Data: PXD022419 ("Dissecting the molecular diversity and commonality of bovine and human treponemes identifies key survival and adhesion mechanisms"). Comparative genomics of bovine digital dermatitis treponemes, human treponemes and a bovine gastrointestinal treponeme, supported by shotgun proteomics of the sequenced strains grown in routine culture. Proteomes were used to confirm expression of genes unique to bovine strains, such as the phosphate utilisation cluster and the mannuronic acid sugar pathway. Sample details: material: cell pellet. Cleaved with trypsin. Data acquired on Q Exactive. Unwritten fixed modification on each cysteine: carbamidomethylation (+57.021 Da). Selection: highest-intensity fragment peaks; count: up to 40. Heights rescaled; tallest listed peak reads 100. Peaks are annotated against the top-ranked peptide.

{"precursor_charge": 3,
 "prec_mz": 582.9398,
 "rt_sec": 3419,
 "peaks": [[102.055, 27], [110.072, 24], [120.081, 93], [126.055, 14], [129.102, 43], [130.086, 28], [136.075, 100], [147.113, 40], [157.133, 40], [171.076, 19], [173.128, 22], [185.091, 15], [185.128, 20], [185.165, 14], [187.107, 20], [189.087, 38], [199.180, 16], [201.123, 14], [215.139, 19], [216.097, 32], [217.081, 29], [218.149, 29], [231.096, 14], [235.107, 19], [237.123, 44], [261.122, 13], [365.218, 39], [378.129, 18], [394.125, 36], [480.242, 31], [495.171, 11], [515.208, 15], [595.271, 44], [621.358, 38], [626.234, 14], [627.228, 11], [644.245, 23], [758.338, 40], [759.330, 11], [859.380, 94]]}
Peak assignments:
y1+: 147.113
y2+: 218.149
y3+: 365.218
y4+: 480.242
y5+: 595.271
y6+: 758.338
y7+: 859.380
b2+: 217.081
y1-H2O+: 129.102
y1-NH3+: 130.086
y2-NH3+: 201.123
b5-H2O+: 515.208
b6-H2O+: 644.245
a2+: 189.087
int(IT): 215.139
int(NT): 216.097
int(TE): 231.096
int(DDF): 378.129
int(YDD): 394.125
int(TYDD): 495.171
immonium E: 102.055
immonium F: 120.081
immonium Y: 136.075
Candidate sequences:
* SENTTEIITYDDFAK: 0.99
Elemental formula: C76H115N17O30
Theoretical neutral mass: 1745.7996 Da
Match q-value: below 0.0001
Source protein: Methionine--tRNA ligase (HMPREF9195_01455, A0AA87NPV6)
Location: 2-16
Residues whose order the peaks leave open: S1-E2, N3-I8